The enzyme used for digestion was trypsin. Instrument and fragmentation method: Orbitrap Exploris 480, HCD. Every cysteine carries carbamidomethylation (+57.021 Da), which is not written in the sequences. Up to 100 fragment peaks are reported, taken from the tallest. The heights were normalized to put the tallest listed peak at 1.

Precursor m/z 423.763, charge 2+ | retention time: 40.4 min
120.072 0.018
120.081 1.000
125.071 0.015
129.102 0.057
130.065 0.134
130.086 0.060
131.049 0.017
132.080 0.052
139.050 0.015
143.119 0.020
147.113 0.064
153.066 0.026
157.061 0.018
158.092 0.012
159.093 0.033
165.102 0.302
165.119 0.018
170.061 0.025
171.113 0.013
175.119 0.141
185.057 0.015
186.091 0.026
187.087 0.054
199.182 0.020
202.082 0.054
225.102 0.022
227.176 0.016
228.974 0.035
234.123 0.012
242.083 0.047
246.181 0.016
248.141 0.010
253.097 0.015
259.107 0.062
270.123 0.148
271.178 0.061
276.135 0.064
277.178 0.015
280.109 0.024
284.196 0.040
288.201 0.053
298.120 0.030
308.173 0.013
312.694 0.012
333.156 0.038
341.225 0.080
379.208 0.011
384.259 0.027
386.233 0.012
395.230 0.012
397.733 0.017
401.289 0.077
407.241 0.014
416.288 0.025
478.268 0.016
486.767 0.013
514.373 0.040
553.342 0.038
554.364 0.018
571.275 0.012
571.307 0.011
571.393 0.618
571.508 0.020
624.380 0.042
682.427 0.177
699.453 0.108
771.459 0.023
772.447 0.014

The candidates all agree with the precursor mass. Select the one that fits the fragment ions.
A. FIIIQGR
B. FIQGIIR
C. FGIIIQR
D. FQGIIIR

Best fit: D
Matched ions (b and y): 2 for A, 4 for B, 2 for C and 8 for D.

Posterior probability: 99%
Peak identities:
- 175.119: y1
- 288.201: y2
- 401.289: y3
- 514.373: y4
- 571.393: y5
- 699.453: y6
- 276.135: b2
- 333.156: b3
- 158.092: y1-NH3
- 271.178: y2-NH3
- 384.259: y3-NH3
- 554.364: y5-NH3
- 682.427: y6-NH3
- 259.107: b2-NH3
- 248.141: a2
- 143.119: internal-GI-CO
- 171.113: internal-GI
- 199.182: internal-II-CO
- 227.176: internal-II
- 284.196: internal-GII
- 120.081: imm F